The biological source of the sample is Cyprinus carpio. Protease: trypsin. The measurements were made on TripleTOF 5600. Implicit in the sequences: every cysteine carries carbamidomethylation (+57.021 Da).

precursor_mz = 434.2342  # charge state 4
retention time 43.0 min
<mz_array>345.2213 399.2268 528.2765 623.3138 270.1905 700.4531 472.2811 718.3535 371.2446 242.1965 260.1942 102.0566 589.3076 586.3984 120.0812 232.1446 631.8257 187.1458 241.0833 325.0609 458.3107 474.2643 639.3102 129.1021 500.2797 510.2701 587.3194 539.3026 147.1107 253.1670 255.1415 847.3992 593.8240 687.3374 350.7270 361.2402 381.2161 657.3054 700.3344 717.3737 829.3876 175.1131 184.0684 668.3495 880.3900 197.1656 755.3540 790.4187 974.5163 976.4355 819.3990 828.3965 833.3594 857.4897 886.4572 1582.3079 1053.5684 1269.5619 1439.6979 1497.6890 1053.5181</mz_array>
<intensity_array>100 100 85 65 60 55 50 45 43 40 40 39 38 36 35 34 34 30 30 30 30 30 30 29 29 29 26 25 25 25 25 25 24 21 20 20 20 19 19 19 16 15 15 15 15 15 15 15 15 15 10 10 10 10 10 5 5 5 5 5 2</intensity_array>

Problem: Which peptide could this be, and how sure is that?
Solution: {"RLEEELRGFDQTLK": "99%"}

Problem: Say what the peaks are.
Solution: F immonium 120.0812 | y1-H2O 129.1021 | y1 147.1107 | a2 242.1965 | b2-NH3 253.1670 | y2 260.1942 | b2 270.1905 | y3 361.2402 | a3 371.2446 | b3-H2O 381.2161 | b3 399.2268 | y4-NH3 472.2811 | a4 500.2797 | b4-H2O 510.2701 | b4 528.2765 | y9++ 539.3026 | b10++ 623.3138 | b5-H2O 639.3102 | b5 657.3054 | y11++ 668.3495 | b11++ 687.3374 | y7-H2O 790.4187

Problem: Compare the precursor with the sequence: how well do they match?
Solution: Error -1.8 ppm vs. calculated m/z 434.2350.

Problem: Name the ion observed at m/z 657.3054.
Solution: Ion: b5. m/z: 657.3054. Corresponds to the first 5 residues (RLEEE), charge 1+.